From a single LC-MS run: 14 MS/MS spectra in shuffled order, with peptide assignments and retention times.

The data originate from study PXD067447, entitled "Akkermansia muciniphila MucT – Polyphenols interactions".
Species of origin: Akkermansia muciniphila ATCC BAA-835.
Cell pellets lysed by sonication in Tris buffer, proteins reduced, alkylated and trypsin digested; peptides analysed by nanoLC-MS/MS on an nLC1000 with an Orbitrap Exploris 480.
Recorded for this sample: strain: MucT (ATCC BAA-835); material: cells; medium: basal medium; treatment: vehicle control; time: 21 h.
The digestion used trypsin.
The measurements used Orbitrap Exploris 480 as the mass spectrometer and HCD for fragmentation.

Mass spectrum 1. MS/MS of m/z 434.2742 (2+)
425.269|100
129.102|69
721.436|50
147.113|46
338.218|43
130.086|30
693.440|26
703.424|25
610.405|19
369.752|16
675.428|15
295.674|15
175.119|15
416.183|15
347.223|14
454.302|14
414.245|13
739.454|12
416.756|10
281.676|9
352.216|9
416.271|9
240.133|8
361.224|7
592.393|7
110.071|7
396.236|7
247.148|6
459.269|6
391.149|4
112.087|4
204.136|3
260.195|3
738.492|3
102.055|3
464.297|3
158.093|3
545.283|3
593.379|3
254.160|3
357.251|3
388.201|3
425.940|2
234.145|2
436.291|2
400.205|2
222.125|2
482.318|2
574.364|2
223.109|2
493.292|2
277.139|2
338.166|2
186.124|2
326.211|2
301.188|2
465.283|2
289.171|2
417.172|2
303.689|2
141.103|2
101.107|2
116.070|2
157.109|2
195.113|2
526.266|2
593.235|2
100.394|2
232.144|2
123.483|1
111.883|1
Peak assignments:
y1: 147.113
y2: 260.195
y3: 357.251
y4: 454.302
y5: 610.405
y6: 738.492
y6^2: 369.752
b3: 414.245
b6: 721.436
b6^2: 361.224
y1-18: 129.102
y1-17: 130.086
y4-18: 436.291
y5-17: 593.379
b2-18: 240.133
b3-18: 396.236
b4-18: 493.292
b4-18^2: 247.148
b5-18^2: 295.674
b6-18: 703.424
b6-18^2: 352.216
a1: 102.055
a6: 693.440
parent-18^2: 425.269
internal PP: 195.113
internal RP: 254.160
internal RPPL: 464.297
imm. K: 101.107
imm. R-17: 112.087
Plausible peptides:
  EKRPPLK - high
Eluted at 6.9 min

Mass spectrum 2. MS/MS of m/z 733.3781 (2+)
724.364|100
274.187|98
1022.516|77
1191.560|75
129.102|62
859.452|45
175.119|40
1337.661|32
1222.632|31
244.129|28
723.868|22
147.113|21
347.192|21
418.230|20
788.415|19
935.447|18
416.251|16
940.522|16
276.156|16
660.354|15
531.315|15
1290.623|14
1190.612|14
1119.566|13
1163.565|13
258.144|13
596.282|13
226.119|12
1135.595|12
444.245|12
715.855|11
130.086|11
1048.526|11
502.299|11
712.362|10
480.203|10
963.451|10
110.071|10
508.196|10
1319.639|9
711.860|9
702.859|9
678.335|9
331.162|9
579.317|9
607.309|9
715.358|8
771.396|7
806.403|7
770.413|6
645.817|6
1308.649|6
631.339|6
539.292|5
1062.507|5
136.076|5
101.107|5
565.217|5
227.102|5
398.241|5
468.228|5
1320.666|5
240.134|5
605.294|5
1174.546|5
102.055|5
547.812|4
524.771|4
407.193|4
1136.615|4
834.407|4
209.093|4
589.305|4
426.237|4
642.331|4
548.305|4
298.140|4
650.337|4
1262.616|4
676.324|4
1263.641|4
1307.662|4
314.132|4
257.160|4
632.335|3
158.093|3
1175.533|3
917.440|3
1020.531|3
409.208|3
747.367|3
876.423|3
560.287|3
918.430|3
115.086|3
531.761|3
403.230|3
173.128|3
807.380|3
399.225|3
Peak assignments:
y1: 147.113
y2: 276.156
y3: 347.192
y4: 418.230
y5: 531.315
y6: 660.354
y7: 788.415
y8: 859.452
y9: 1022.516
y10: 1135.595
y11: 1222.632
y12: 1337.661
b2: 244.129
b3: 331.162
b4: 444.245
b5: 607.309
b7: 806.403
b8: 935.447
b8^2: 468.228
b9: 1048.526
b9^2: 524.771
b10: 1119.566
b10^2: 560.287
b11: 1190.612
b12: 1319.639
y1-18: 129.102
y1-17: 130.086
y2-18: 258.144
b2-18: 226.119
b2-17: 227.102
b3-17: 314.132
b4-18: 426.237
b8-18: 917.440
a1: 101.107
a4: 416.251
a5: 579.317
a9: 1020.531
imm. E: 102.055
imm. Y: 136.076
Plausible peptides:
  KDSIYAQELAAEK - high
Eluted at 19.7 min

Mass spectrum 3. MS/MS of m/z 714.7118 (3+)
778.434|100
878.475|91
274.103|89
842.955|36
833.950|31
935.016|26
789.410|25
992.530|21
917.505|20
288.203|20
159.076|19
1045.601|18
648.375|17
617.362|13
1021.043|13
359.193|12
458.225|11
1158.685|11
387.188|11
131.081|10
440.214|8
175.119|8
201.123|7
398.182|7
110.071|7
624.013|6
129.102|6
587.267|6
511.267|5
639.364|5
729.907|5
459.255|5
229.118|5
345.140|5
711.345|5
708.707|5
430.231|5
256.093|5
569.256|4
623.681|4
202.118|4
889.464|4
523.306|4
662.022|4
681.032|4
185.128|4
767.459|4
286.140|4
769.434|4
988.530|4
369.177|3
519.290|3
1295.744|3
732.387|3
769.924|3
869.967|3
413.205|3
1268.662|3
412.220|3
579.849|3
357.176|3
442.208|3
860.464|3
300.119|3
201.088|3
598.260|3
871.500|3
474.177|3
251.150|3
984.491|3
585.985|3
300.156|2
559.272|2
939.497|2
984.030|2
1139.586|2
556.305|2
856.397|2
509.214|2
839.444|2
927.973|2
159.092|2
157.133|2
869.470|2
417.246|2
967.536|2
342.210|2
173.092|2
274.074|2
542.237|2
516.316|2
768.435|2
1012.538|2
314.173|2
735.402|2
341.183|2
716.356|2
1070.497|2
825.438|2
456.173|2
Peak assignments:
y1: 175.119
y2: 288.203
y3: 417.246
y4: 516.316
y5: 617.362
y6: 732.387
y7: 789.410
y8: 917.505
y8^2: 459.255
y9: 1045.601
y9^2: 523.306
y10: 1158.685
y10^2: 579.849
y11: 1295.744
y11^2: 648.375
y12^2: 729.907
y13^2: 778.434
y14^2: 842.955
y15^2: 878.475
y16^2: 935.016
y16^3: 623.681
y17^2: 992.530
y17^3: 662.022
y18^2: 1021.043
y18^3: 681.032
b2: 159.076
b3: 274.103
b4: 387.188
b5: 458.225
b6: 587.267
b17^2: 927.973
y11-18^2: 639.364
y13-18^2: 769.434
y13-17^2: 769.924
y14-18^2: 833.950
y15-18^2: 869.470
y15-17^2: 869.967
b3-18: 256.093
b4-18: 369.177
b5-18: 440.214
b6-18: 569.256
a2: 131.081
a4: 359.193
a5: 430.231
a6: 559.272
parent-18^3: 708.707
internal LA-28: 157.133
internal AE-28: 173.092
internal LA: 185.128
internal AE: 201.088
internal TV: 201.123
internal DL: 229.118
internal HL: 251.150
internal GDL: 286.140
internal DLA: 300.156
internal LAE: 314.173
internal GDLA: 357.176
internal PYH: 398.182
internal PYHL: 511.267
internal PYHLKK: 767.459
imm. H: 110.071
y16^3+i: 624.013
Plausible peptides:
  TGDLAEPYHLKKGDTVEIR - high
Eluted at 19.3 min

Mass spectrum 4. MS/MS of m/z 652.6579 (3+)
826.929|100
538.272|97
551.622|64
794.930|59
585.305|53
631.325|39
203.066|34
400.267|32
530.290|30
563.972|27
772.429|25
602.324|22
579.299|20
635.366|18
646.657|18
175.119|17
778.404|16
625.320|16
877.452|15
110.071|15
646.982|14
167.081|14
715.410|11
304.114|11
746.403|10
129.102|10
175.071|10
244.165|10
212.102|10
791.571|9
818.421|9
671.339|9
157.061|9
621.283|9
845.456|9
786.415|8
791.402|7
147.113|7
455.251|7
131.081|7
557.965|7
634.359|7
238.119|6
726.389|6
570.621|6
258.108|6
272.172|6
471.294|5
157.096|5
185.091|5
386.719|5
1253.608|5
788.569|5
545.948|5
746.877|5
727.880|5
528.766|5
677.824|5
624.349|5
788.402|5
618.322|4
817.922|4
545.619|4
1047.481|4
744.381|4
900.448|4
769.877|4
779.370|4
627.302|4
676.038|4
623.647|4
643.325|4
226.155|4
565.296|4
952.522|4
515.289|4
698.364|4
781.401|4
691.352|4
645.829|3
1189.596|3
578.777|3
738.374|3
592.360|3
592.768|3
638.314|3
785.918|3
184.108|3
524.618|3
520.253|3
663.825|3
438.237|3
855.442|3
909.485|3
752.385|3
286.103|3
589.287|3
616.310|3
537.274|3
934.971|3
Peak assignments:
y1: 175.119
y2: 272.172
y3: 400.267
y4: 515.289
y5: 602.324
y6: 715.410
y7: 772.429
y7^2: 386.719
y8: 909.485
y8^2: 455.251
y9^2: 528.766
y11^2: 671.339
y12^2: 727.880
y13^2: 778.404
y14^2: 826.929
y14^3: 551.622
y15^2: 877.452
y15^3: 585.305
y16^2: 934.971
y16^3: 623.647
b2: 203.066
b3: 304.114
b8: 900.448
b9: 1047.481
b10^2: 592.768
b11^2: 621.283
b12^2: 677.824
y9-17^2: 520.253
y13-64^2: 746.403
y14-64^2: 794.930
y14-18^2: 817.922
y14-17^2: 818.421
y15-64^2: 845.456
b3-18: 286.103
a2: 175.071
parent-64^3: 631.325
parent-18^3: 646.657
parent-17^3: 646.982
internal KP: 226.155
imm. H: 110.071
Plausible peptides:
  SDTPTIREM[+15.9949]HGLSDKPR - high
Eluted at 10.3 min

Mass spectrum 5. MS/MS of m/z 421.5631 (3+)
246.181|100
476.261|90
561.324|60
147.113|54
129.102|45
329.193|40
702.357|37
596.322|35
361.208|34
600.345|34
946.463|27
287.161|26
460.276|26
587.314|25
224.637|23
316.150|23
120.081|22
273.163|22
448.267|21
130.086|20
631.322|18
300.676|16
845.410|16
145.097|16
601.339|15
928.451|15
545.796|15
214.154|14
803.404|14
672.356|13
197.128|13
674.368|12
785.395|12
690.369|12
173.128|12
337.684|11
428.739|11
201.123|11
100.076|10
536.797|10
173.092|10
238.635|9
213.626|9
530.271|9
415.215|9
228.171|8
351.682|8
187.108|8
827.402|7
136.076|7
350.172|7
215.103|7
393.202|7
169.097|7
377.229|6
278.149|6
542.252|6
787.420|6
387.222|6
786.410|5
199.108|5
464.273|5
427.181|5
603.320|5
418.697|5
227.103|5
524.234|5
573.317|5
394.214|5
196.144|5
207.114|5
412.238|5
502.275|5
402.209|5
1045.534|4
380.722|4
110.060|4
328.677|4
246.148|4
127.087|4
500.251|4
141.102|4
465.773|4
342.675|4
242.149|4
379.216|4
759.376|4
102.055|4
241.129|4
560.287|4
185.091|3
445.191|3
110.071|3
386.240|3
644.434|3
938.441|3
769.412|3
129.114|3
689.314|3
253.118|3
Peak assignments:
y1: 147.113
y2: 246.181
y3: 361.208
y4: 460.276
y5: 561.324
y6: 690.369
y7: 787.420
y7^2: 394.214
y9^2: 545.796
y10^2: 596.322
b2: 173.092
b3: 329.193
b4: 476.261
b4^2: 238.635
b5: 573.317
b5^2: 287.161
b6: 702.357
b6^2: 351.682
b7: 803.404
b7^2: 402.209
y1-18: 129.102
y1-17: 130.086
y2-18: 228.171
y6-18: 672.356
y7-18: 769.412
y9-18^2: 536.797
y10-18^2: 587.314
b6-18^2: 342.675
b7-18: 785.395
b7-18^2: 393.202
b9-18^2: 500.251
a2: 145.097
a4: 448.267
internal TV-28: 173.128
internal VD-28: 187.108
internal PE-28: 199.108
internal TV: 201.123
internal VD: 215.103
internal PE: 227.103
internal TVD: 316.150
internal TVDV: 415.215
internal ETVD: 445.191
internal TRFP: 502.275
internal RFPE: 530.271
imm. E: 102.055
imm. F: 120.081
imm. R: 129.114
Plausible peptides:
  ATRFPETVDVK - high
Eluted at 18.1 min

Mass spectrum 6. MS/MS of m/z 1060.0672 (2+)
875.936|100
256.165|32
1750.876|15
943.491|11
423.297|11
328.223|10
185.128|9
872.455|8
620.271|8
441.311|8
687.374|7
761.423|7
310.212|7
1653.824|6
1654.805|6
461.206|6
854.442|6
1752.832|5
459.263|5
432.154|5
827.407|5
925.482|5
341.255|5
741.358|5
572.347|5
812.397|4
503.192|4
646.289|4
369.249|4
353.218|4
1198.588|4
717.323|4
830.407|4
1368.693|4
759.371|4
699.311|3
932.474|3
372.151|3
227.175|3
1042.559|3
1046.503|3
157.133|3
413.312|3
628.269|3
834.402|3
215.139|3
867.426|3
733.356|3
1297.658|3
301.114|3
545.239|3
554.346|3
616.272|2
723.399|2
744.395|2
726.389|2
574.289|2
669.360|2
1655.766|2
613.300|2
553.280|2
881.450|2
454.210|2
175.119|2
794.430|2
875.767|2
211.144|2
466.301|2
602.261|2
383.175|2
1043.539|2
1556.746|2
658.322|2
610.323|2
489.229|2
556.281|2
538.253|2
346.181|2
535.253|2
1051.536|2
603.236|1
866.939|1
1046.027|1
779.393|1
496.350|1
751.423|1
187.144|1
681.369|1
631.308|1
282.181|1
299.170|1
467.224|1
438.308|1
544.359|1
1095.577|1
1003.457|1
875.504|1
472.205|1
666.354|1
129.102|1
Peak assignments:
y1: 175.119
y3: 467.224
y5: 666.354
y7: 881.450
y9: 1095.577
y10: 1198.588
y11: 1297.658
y12: 1368.693
y14: 1556.746
y15: 1653.824
y15^2: 827.407
y16: 1750.876
y16^2: 875.936
y17^2: 932.474
b2: 185.128
b3: 256.165
b4: 369.249
b5: 466.301
b8: 751.423
y13-18^2: 741.358
y16-18^2: 866.939
y16-17^2: 867.426
a2: 157.133
a4: 341.255
a5: 438.308
parent-17^2: 1051.536
internal TL-28: 187.144
internal LP: 211.144
internal TL: 215.139
internal ALP: 282.181
internal PPGM: 383.175
internal PPGMA: 454.210
internal PPGMAV: 553.280
Plausible peptides:
  ALALPPGMAVCTLSQKAYER - fairly high
Eluted at 34.5 min

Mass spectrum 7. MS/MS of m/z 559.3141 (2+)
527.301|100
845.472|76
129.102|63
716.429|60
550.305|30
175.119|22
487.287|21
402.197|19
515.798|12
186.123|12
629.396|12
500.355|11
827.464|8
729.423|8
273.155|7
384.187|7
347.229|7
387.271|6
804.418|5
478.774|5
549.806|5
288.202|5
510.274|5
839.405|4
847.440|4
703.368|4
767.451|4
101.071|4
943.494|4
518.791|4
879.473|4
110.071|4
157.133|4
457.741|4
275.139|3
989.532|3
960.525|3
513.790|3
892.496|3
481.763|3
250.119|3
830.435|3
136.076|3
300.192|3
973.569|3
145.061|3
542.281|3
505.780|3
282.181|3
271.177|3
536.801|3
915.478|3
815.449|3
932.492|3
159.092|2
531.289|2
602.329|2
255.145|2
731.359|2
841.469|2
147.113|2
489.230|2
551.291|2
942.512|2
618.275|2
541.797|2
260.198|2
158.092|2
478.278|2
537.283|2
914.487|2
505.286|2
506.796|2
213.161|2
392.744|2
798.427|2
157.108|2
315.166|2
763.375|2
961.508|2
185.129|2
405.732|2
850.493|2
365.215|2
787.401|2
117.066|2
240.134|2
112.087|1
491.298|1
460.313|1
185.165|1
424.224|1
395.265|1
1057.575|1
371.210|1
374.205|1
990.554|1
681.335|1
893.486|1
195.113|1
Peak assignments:
y1: 175.119
y2: 288.202
y3: 387.271
y4: 500.355
y5: 629.396
y6: 716.429
y7: 845.472
y8: 973.569
y8^2: 487.287
y9^2: 515.798
b2: 145.061
b3: 273.155
b4: 402.197
b5: 489.230
b6: 618.275
b7: 731.359
y1-18: 157.108
y1-17: 158.092
y2-17: 271.177
y7-18: 827.464
y8-18^2: 478.278
y8-17^2: 478.774
y9-18^2: 506.796
b3-18: 255.145
b4-18: 384.187
a2: 117.066
a4: 374.205
parent-18^2: 550.305
internal LV-28: 185.165
internal GK: 186.123
internal LV: 213.161
internal GKE: 315.166
imm. R-17: 112.087
Plausible peptides:
  SGKESELVLR - high
Another precursor seems to contribute: ALQTTADQIR (2+, m/z 558.81): b2 185.129, y4 531.289, y5 602.329, y6 703.368, y7 804.418
Eluted at 14.4 min

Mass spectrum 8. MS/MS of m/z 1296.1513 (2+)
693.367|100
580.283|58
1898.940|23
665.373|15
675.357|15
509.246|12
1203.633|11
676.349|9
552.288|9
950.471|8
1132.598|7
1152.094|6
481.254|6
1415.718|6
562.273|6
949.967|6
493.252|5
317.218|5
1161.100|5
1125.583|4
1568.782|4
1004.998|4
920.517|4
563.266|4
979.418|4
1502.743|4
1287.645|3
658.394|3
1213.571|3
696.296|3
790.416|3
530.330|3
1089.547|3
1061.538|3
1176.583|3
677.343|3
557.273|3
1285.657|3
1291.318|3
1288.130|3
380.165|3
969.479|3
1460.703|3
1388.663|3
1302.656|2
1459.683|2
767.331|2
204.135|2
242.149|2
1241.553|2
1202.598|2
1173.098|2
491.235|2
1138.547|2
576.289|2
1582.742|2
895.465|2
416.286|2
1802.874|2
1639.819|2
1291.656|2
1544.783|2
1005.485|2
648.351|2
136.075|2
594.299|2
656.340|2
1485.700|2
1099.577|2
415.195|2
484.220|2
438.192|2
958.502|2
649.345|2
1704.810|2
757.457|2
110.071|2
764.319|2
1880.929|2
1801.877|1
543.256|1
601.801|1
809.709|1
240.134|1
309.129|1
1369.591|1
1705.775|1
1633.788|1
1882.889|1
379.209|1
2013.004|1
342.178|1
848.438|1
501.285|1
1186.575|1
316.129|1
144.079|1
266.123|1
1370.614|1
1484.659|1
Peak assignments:
y2: 204.135
y3: 317.218
y4: 416.286
y5: 530.330
y6: 658.394
y7: 757.457
y8: 920.517
y10: 1132.598
y11: 1203.633
y13: 1415.718
y14: 1502.743
y15: 1633.788
y16: 1704.810
y17: 1801.877
y18: 1898.940
y18^2: 949.967
b5: 509.246
b6: 580.283
b7: 693.367
b8: 790.416
b10: 958.502
b11: 1089.547
b12: 1176.583
b14: 1388.663
b15: 1459.683
y18-18: 1880.929
b5-18: 491.235
b6-18: 562.273
b7-18: 675.357
a5: 481.254
a6: 552.288
a7: 665.373
parent-17^2: 1287.645
internal GHA: 266.123
internal NGH: 309.129
internal VQN: 342.178
internal GHAI: 379.209
internal NGHA: 380.165
internal PPAMS: 484.220
imm. H: 110.071
imm. Y: 136.075
y18^2+i: 950.471
y17+i: 1802.874
Plausible peptides:
  TVNGHAIPPAMSPDAPDYVQNVLGK - high
Another precursor seems to contribute: VTNWTLLRDQTTDAGHQALKAPADWSVNGIQPAGTR (3+, m/z 1297.00): y11 1099.577, y12 1285.657, y15 1568.782, y16 1639.819
Eluted at 32.1 min

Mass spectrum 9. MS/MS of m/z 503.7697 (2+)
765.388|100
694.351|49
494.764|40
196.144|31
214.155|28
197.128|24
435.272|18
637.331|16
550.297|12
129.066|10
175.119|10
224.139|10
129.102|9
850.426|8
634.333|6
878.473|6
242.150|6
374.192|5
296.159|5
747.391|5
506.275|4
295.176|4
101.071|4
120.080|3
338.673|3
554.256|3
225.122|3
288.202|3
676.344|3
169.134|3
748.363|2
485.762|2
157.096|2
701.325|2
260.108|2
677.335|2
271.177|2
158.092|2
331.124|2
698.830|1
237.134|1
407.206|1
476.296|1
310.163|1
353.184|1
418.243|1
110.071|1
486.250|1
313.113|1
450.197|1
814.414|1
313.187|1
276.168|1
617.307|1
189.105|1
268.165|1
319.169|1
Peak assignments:
y1: 175.119
y2: 288.202
y3: 435.272
y4: 550.297
y5: 637.331
y5^2: 319.169
y6: 694.351
y7: 765.388
y8: 878.473
b2: 242.150
b3: 313.187
y1-17: 158.092
y2-17: 271.177
y3-17: 418.243
y5-18^2: 310.163
y6-18: 676.344
y6-18^2: 338.673
y7-17: 748.363
y7-18^2: 374.192
b2-18: 224.139
b2-17: 225.122
b3-18: 295.176
b3-17: 296.159
b4-17: 353.184
b6-18: 554.256
b7-18: 701.325
b8-18: 814.414
a1: 101.071
a2: 214.155
parent-18^2: 494.764
internal AG: 129.066
internal AGSD: 331.124
imm. F: 120.080
Plausible peptides:
  QIAGSDFLR - high
Another precursor seems to contribute: GVCLQVMTR (2+, m/z 503.76): b2 157.096, b3 260.108, y2 276.168, y3 407.206, y4 506.275, y5 634.333, y7 850.426
Eluted at 25.6 min

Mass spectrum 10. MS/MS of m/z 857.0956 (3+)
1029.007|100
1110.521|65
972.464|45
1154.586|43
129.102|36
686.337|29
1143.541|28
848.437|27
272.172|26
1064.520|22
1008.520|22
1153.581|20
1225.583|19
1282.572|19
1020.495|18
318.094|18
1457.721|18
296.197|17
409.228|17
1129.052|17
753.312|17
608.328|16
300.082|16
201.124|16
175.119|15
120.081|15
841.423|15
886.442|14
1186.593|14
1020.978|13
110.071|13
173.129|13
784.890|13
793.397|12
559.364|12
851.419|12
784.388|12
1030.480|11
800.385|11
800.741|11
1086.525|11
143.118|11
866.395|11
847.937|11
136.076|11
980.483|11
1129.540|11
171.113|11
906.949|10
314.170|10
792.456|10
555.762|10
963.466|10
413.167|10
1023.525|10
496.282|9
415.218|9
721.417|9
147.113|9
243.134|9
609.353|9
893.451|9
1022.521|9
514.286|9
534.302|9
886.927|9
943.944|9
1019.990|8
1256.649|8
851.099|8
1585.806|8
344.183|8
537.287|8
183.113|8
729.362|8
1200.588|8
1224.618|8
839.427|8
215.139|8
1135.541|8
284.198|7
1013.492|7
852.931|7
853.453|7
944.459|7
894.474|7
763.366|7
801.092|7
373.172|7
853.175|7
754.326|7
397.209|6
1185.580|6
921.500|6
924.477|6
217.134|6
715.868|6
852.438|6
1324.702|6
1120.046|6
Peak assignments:
y1: 175.119
y5^2: 314.170
y9^2: 534.302
y12^2: 715.868
y13^2: 784.388
y14^2: 841.423
y15^2: 906.949
y16^2: 980.483
y17^2: 1029.007
y18^2: 1086.525
y19^2: 1143.541
y20^3: 800.385
b2: 171.113
b3: 284.198
y17-17^2: 1020.495
b17-17^2: 963.466
b18-17^2: 1019.990
a2: 143.118
parent-18^3: 851.099
parent-17^3: 851.419
imm. H: 110.071
imm. F: 120.081
y13^2+i: 784.890
Plausible peptides:
  GLINDPFMNHTFDINRGLHMAR - fairly high
Another precursor seems to contribute: VTIEALGDSVQGGSTFSEALAQHPR (3+, m/z 857.43): b2 201.124, y2 272.172, b5 514.286, y4 537.287, y5 608.328, y6 721.417, y9 1008.520, y11 1256.649, y14 1457.721
Eluted at 33.8 min

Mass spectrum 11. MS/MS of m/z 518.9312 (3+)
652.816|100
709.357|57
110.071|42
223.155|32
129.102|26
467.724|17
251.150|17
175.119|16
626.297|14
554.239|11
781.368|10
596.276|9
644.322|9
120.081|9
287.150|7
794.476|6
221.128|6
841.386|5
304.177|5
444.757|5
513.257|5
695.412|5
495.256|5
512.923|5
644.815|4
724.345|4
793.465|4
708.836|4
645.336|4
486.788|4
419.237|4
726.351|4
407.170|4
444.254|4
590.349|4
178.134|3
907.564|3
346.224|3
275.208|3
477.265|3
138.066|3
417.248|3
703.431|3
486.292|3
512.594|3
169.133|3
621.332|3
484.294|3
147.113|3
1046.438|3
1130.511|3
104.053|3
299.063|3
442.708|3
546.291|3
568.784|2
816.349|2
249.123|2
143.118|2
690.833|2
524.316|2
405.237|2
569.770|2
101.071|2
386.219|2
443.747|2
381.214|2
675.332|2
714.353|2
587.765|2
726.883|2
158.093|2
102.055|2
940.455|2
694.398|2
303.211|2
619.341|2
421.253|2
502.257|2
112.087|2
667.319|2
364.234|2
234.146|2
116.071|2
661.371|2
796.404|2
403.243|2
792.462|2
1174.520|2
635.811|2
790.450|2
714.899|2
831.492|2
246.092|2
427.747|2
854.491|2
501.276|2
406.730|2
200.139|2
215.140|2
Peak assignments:
y1: 175.119
y3: 417.248
y4: 546.291
y5: 675.332
y7^2: 467.724
y9^2: 596.276
y10^2: 652.816
y11^2: 709.357
b2: 251.150
b3: 364.234
b5: 621.332
b6: 724.345
b9^2: 569.770
b11^2: 690.833
y1-17: 158.093
y9-17: 1174.520
y9-17^2: 587.765
b3-18: 346.224
a2: 223.155
parent-18^3: 512.923
parent-17^3: 513.257
imm. Q: 101.071
imm. E: 102.055
imm. H: 110.071
imm. R-17: 112.087
Plausible peptides:
  HILQECREELER - high
Another precursor seems to contribute: AKTNDDNGLMNFSK (3+, m/z 518.91): y1 147.113, b2 200.139, y2 234.146, y3 381.214, y4 495.256, y5 626.297, y7 796.404, b8 816.349
Eluted at 20.3 min

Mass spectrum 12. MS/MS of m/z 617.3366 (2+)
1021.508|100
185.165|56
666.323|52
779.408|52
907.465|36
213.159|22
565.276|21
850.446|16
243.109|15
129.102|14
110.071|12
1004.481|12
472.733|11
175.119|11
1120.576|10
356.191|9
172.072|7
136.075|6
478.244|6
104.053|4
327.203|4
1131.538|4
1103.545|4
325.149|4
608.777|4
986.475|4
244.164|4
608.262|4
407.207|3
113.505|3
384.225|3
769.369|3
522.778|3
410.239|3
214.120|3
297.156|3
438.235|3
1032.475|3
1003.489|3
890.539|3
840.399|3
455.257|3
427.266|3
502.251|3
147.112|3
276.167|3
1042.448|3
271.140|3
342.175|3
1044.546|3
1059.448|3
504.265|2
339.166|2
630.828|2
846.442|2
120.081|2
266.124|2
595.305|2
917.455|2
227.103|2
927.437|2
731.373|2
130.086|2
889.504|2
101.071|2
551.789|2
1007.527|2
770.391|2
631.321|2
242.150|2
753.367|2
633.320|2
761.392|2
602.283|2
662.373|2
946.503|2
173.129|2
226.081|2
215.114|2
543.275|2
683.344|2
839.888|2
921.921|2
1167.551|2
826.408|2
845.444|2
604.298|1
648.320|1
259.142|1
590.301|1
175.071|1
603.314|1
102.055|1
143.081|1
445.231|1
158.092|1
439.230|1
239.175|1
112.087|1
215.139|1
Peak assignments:
y1: 175.119
y2: 276.167
y3: 407.207
y4: 478.244
y5: 565.276
y6: 666.323
y7: 779.408
y8: 850.446
y9: 907.465
y10: 1021.508
y11: 1120.576
b2: 213.159
b3: 327.203
b4: 384.225
b5: 455.257
y1-17: 158.092
y2-17: 259.142
y6-17^2: 325.149
y7-18: 761.392
y9-18^2: 445.231
y10-18: 1003.489
y10-17: 1004.481
y10-18^2: 502.251
y11-17: 1103.545
y11-18^2: 551.789
b5-17: 438.235
a2: 185.165
a5: 427.266
internal NG: 172.072
internal VN: 214.120
internal LT: 215.139
internal GAL: 242.150
internal NGA: 243.109
internal VNG: 271.140
internal VNGA: 342.175
internal NGAL: 356.191
imm. M: 104.053
imm. R-17: 112.087
Plausible peptides:
  IVNGALTSAMTR - high
Eluted at 22.9 min

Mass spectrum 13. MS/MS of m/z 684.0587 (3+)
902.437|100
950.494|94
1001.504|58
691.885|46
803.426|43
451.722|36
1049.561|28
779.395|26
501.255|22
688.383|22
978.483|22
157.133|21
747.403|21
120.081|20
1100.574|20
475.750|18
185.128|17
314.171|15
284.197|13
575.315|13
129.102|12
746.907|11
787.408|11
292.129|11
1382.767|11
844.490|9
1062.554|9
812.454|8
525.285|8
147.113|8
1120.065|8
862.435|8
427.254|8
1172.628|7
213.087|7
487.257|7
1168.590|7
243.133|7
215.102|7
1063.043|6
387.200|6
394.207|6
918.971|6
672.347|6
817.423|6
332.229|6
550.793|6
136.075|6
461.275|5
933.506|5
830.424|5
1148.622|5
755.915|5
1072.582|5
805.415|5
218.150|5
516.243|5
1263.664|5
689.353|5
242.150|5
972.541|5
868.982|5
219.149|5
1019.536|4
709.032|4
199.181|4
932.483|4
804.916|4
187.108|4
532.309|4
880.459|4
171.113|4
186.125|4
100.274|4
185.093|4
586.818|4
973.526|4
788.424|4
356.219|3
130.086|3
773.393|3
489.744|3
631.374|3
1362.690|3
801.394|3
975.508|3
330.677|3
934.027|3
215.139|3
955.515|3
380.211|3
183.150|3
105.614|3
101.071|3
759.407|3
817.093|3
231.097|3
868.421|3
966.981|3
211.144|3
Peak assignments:
y1: 147.113
y2: 218.150
y5: 532.309
y6: 631.374
y9: 844.490
y10: 972.541
y12: 1172.628
y12^2: 586.818
y14: 1382.767
y14^2: 691.885
y15^2: 755.915
y16^2: 812.454
b2: 185.128
b3: 314.171
b4: 427.254
y1-18: 129.102
y1-17: 130.086
y10-17: 955.515
y15-18^2: 746.907
y15-17^2: 747.403
a2: 157.133
internal LEL: 356.219
imm. Q: 101.071
Plausible peptides:
  ALELLQPLAEQGGVVGKEAK - high
Another precursor seems to contribute: TERPGFVDVVFDINEGKK (3+, m/z 684.03): b2 231.097, y3 332.229, b3 387.200, y4 461.275, y5 575.315, b7 787.408, y7 803.426, b8 902.437, y8 950.494, b9 1001.504, y9 1049.561, b10 1100.574, y11 1263.664
Eluted at 32.5 min

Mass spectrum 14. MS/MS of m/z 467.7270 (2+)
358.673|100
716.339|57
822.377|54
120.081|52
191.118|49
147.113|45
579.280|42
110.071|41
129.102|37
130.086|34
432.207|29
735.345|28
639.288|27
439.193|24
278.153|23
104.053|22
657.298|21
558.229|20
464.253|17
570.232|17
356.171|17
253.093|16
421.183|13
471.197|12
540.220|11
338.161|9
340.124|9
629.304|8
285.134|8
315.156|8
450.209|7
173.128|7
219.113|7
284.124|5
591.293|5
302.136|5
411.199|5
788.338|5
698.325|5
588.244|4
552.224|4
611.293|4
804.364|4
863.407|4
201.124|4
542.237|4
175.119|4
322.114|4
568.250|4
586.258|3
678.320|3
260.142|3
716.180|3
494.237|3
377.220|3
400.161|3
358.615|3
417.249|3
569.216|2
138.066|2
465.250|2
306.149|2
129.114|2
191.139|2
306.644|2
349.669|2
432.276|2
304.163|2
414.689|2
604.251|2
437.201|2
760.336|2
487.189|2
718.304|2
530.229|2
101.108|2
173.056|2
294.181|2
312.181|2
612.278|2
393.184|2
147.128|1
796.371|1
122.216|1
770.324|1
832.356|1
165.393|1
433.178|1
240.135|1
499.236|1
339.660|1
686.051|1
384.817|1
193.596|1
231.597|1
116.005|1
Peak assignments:
y1: 147.113
y2: 278.153
y3: 377.220
y4: 464.253
y5: 579.280
y6: 716.339
y6^2: 358.673
y7: 863.407
y7^2: 432.207
b2: 219.113
b3: 356.171
b4: 471.197
b5: 558.229
b6: 657.298
b7: 788.338
y1-18: 129.102
y1-17: 130.086
y2-18: 260.142
y6-18: 698.325
y6-18^2: 349.669
b3-18: 338.161
b5-18: 540.220
b6-18: 639.288
b7-18: 770.324
a2: 191.118
a6: 629.304
internal HD: 253.093
internal DSV-18: 284.124
internal FH: 285.134
internal DSV: 302.136
internal HDS-18: 322.114
internal HDS: 340.124
internal FHD: 400.161
internal HDSV: 439.193
internal FHDS: 487.189
imm. K: 101.108
imm. M: 104.053
imm. H: 110.071
imm. F: 120.081
Plausible peptides:
  AFHDSVMK - high
Eluted at 10.9 min